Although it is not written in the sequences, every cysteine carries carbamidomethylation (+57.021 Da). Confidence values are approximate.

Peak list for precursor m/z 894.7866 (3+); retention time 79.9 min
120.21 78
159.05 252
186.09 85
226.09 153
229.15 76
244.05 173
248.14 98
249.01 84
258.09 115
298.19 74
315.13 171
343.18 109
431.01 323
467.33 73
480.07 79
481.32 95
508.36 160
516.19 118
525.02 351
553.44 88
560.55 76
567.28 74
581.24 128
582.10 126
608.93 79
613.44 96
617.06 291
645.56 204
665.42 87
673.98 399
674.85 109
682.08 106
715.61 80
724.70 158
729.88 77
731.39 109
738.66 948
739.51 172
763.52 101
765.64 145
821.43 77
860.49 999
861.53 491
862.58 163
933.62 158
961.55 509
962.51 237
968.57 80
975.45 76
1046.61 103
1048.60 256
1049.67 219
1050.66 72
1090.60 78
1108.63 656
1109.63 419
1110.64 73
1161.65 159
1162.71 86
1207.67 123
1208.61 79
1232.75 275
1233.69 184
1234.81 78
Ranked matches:
* WAIHPSQIDLANEVFTPSEAEVTK (confidence 99%)
PTMs: none
Chemical formula: C121H184N30O39
Calculated monoisotopic mass: 2681.3337 Da
Backbone bonds with an ion: 13 of 23
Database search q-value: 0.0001
Organism: Methylorubrum extorquens
Order taken from the database: W1-A2, I3-H4, P5-I8, S18-V22, T23-K24
Ion assignments:
120.21 78 immonium F
159.05 252 ?
186.09 85 ?
226.09 153 ?
229.15 76 ?
244.05 173 ?
248.14 98 y2
249.01 84 ?
258.09 115 b2
298.19 74 ?
315.13 171 ?
343.18 109 a3
431.01 323 y8²⁺
467.33 73 b8²⁺
480.07 79 ?
481.32 95 y9²⁺
508.36 160 b4
516.19 118 ?
525.02 351 b9²⁺
553.44 88 ?
560.55 76 ?
567.28 74 ?
581.24 128 ?
582.10 126 ?
608.93 79 ?
613.44 96 ?
617.06 291 b11²⁺
645.56 204 ?
665.42 87 ?
673.98 399 b12²⁺
674.85 109 ?
682.08 106 ?
715.61 80 ?
724.70 158 ?
729.88 77 ?
731.39 109 ?
738.66 948 b13²⁺
739.51 172 ?
763.52 101 y7
765.64 145 ?
821.43 77 ?
860.49 999 y8
861.53 491 ?
862.58 163 ?
933.62 158 b8
961.55 509 y9
962.51 237 y9 13C
968.57 80 ?
975.45 76 ?
1046.61 103 ?
1048.60 256 b9
1049.67 219 ?
1050.66 72 ?
1090.60 78 y10-H2O
1108.63 656 y10
1109.63 419 y10 13C
1110.64 73 ?
1161.65 159 b10
1162.71 86 b10 13C
1207.67 123 y11
1208.61 79 y11 13C
1232.75 275 b11
1233.69 184 b11 13C
1234.81 78 ?

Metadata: The sample analysed here came from Methylorubrum extorquens PA1. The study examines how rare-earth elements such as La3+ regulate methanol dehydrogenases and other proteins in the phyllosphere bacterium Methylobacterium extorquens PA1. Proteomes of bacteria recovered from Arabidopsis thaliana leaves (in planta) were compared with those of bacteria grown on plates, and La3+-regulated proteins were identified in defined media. Sample details: strain: PA1; material: bacterial cells. Cleaved with trypsin. The instrument in this experiment was Orbitrap Fusion; ions were fragmented by HCD. Fragment masses are of low resolution, good to about 0.5 m/z.